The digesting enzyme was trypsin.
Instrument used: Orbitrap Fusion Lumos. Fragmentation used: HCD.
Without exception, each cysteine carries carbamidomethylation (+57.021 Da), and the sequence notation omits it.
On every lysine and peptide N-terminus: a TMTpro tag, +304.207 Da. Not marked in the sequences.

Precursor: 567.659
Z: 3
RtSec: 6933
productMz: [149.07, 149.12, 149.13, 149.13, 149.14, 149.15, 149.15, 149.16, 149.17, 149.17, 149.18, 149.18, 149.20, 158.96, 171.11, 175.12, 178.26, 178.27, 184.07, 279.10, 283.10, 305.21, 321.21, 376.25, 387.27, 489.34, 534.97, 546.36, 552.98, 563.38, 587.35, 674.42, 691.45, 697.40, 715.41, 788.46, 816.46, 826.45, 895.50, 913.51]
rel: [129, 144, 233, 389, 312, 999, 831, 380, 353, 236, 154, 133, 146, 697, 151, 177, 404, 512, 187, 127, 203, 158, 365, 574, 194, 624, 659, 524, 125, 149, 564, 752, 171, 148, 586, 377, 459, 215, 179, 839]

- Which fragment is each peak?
  171.11 int. LG; 175.12 y1; 305.21 cleaved tag; 376.25 b1; 387.27 y3; 489.34 b2; 546.36 b3; 587.35 y5; 674.42 b4; 697.40 y6-H2O; 715.41 y6; 788.46 b5; 816.46 y7; 895.50 y8-H2O; 913.51 y8

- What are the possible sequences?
  ALGQNPTQAEVLR
ID confidence: 0.99